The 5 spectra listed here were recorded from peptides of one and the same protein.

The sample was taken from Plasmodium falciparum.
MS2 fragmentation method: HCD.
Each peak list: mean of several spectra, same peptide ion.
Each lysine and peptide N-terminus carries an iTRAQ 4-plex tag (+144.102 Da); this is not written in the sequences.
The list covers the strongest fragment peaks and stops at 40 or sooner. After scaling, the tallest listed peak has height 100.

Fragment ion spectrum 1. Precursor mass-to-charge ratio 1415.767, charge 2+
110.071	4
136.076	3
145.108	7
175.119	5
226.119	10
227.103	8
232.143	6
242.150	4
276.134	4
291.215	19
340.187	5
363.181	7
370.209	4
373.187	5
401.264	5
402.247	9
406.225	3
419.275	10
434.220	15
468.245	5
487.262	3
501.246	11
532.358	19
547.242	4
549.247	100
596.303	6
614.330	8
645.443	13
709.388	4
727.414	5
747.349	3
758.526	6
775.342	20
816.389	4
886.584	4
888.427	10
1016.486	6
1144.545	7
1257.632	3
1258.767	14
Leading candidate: SMADPEIQQIISDPQFQIILQK (confidence 0.99)
Explained peaks: tag ion 145.108, int. PQ 226.119, int. PE 227.103, b1 232.143, int. IQ 242.150, int. QF 276.134, y1 291.215, int. PEI 340.187, b2 363.181, int. IQQ 370.209, int. PQF 373.187, y2-H2O 401.264, y2-NH3 402.247, a3 406.225, y2 419.275, b3 434.220, int. PEIQ 468.245, int. PQFQ 501.246, y3 532.358, b4 549.247, int. PEIQQ 596.303, int. PQFQI 614.330, y4 645.443, int. PEIQQI 709.388, int. PQFQII 727.414, a6 747.349, y5 758.526, b6 775.342, y6 886.584, b7 888.427, b8 1016.486, b9 1144.545, b10 1257.632, y9 1258.767

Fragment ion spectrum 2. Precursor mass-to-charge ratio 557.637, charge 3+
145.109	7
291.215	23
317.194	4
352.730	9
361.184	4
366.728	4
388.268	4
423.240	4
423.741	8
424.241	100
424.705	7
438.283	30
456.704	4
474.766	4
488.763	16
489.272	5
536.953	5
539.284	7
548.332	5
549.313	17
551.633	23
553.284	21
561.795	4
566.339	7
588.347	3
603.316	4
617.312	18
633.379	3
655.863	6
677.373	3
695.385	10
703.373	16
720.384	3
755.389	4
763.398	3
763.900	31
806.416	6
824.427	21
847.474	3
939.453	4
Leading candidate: SEKVDEEQFK (confidence 0.99)
Explained peaks: tag ion 145.109, y1 291.215, b3^2 317.194, b2 361.184, b4^2 366.728, b5^2 424.241, y2 438.283, b6^2 488.763, b6^2 iso1 489.272, y3-H2O 548.332, y3-NH3 549.313, p-H2O^3 551.633, b7^2 553.284, y3 566.339, b8^2 617.312, b3 633.379, y8^2 655.863, y4-H2O 677.373, y4 695.385, y9^2 720.384, y5-H2O 806.416, y5 824.427, b5 847.474, y6 939.453

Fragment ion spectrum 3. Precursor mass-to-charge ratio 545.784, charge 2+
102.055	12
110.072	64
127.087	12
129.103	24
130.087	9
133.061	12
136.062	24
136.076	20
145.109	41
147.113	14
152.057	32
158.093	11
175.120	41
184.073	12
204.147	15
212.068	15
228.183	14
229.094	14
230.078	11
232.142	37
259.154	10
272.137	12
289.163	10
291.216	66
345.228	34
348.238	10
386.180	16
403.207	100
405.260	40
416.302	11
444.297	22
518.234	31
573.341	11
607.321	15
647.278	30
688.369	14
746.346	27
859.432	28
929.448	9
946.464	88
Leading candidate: SLVEDNNR (confidence 0.99)
Explained peaks: imm. E 102.055, tag ion 145.109, y1-NH3 158.093, y1 175.120, a1 204.147, int. NN 229.094, int. DN 230.078, b1 232.142, y2-NH3 272.137, y2 289.163, b2 345.228, y3-NH3 386.180, y3 403.207, a3 416.302, b3 444.297, y4 518.234, b4 573.341, y5 647.278, b5 688.369, y6 746.346, y7 859.432

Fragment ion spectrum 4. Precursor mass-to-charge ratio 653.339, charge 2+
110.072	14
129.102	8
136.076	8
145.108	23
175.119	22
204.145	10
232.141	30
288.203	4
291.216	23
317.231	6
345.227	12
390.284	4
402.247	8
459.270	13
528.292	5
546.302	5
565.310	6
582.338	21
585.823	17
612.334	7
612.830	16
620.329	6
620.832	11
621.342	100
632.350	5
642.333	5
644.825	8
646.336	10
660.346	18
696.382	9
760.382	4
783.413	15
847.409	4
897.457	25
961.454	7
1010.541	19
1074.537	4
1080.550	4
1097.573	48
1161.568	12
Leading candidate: SINSNPM[Oxidation]NIR (confidence 0.99)
Explained peaks: tag ion 145.108, y1 175.119, a1 204.145, b1 232.141, y2 288.203, a2 317.231, b2 345.227, y3 402.247, b3 459.270, b4-H2O 528.292, b4 546.302, y5-CH4SO 582.338, p-CH4SO^2 621.342, a5 632.350, b5-H2O 642.333, p-NH3^2 644.825, y5 646.336, b5 660.346, y6-CH4SO 696.382, y6 760.382, y7-CH4SO 783.413, y7 847.409, y8-CH4SO 897.457, y8 961.454, y9-CH4SO 1010.541, y9 1074.537

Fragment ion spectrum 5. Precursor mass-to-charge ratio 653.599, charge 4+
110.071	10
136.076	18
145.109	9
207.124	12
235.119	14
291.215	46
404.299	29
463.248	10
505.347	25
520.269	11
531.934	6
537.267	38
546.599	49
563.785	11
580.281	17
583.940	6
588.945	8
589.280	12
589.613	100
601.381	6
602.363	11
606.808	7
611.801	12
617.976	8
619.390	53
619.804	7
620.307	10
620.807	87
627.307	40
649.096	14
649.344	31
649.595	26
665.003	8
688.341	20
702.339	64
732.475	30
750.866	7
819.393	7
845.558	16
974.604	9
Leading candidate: SYKEENSNYPHELLNTIK (confidence 0.99)
Explained peaks: imm. H 110.071, imm. Y 136.076, tag ion 145.109, int. PH-CO 207.124, int. PH 235.119, y1 291.215, y2 404.299, b5^2 463.248, y3 505.347, b6^2 520.269, b11^3 546.599, b7^2 563.785, b12^3 589.613, y4-H2O 601.381, y4-NH3 602.363, b8-H2O^2 611.801, y4 619.390, b8^2 620.807, b13^3 627.307, p-H2O^4 649.096, p-NH3^4 649.344, p-NH3^4 iso1 649.595, b14^3 665.003, b9^2 702.339, y5 732.475, b10^2 750.866, b11^2 819.393, y6 845.558, y7 974.604

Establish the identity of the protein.
Hsp70-Hsp90 organising protein (HOP, Q8ILC1).

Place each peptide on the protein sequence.
SYKEENSNYPHELLNTIK (145-162), SINSNPMNIR (163-172), SLVEDNNR (344-351), SEKVDEEQFK (499-508), SMADPEIQQIISDPQFQIILQK (510-531).

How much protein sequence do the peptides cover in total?
Coverage = 68/564 residues = 12%.